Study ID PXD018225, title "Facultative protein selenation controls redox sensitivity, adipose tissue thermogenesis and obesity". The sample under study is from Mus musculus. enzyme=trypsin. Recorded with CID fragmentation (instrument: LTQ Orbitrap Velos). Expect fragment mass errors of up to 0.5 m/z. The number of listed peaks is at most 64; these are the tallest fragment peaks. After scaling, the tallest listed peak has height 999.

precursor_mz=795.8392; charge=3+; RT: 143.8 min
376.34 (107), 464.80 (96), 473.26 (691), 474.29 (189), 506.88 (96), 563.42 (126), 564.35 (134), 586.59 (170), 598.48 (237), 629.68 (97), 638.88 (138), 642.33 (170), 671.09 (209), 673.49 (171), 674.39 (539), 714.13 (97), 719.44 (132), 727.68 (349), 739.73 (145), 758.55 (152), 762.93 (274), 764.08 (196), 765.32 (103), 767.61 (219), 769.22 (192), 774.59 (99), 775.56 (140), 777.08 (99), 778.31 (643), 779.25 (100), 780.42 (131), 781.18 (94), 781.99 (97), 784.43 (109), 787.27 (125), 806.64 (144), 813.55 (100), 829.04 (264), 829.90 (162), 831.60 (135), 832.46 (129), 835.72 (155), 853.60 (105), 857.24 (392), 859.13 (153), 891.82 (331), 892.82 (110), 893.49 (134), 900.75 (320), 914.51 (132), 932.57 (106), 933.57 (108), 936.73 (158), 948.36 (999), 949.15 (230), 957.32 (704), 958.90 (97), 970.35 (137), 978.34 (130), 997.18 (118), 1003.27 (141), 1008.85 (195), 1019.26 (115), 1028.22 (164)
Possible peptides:
1. (+229.16)-K(+229.16)LLDLLEGLTGTSLPK(+229.16) (confidence 99%)
Molecular formula: C101[13C]12H196N21[15N]3O30
Mass error: +4.0 ppm
Matched intensity: 44%
Measured neutral mass: 2384.496 Da
Order taken from the database: K1-L3, D4-G8
Peak identities:
y1 376.34
y2 473.26
y2 isotope 474.29
y3 586.59
b8++ 671.09
y4 673.49
b9++ 727.68
y5 774.59
b10++ 778.31
y13++ 787.27
b11++ 806.64
b3 or y6-H2O 813.55
y6 831.60
b12++ 857.24
b13++ 900.75
y7 932.57
b14-H2O++ 948.36
b14++ 957.32